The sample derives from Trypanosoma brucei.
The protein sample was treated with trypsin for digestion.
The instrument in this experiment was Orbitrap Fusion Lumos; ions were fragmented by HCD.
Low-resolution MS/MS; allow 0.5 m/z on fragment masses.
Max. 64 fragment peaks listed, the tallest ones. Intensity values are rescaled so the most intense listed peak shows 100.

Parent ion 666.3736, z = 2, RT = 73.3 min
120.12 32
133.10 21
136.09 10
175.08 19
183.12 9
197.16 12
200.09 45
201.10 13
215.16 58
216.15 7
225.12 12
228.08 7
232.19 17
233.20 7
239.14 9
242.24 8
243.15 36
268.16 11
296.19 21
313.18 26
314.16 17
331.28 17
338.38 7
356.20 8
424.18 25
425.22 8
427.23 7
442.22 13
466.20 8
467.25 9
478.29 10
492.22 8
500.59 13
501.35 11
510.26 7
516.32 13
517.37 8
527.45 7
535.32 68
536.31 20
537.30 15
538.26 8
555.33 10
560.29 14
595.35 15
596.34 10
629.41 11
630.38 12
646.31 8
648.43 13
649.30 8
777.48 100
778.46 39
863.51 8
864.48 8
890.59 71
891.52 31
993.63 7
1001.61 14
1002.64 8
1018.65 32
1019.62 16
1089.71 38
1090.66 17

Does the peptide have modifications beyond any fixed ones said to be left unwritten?
No, none.

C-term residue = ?
R = arginine.

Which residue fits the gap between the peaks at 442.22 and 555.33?
A residue mass of 113.08, that of leucine or isoleucine (L/I), matches the observed gap of 113.11.

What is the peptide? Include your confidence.
ELAQLLEGFVGR (near certain, 99%)

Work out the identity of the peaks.
- imm. F, 120.12
- y(1), 175.08
- a(2), 215.16
- b(2)-H2O, 225.12
- y(2), 232.19
- b(2), 243.15
- b(3)-H2O, 296.19
- y(3)-H2O, 313.18
- y(3), 331.28
- b(4)-H2O, 424.18
- b(4), 442.22
- y(4), 478.29
- a(5), 527.45
- y(5), 535.32
- y(5) M+1, 536.31
- b(5), 555.33
- y(6)-H2O, 646.31
- y(7), 777.48
- y(7) M+1, 778.46
- y(8), 890.59
- y(8) M+1, 891.52
- b(9), 1001.61
- b(9) M+1, 1002.64
- y(9), 1018.65
- y(9) M+1, 1019.62
- y(10), 1089.71
- y(10) M+1, 1090.66

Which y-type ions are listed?
y1, y2, y3, y4, y5, y7, y8, y9 and y10.

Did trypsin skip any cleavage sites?
Zero.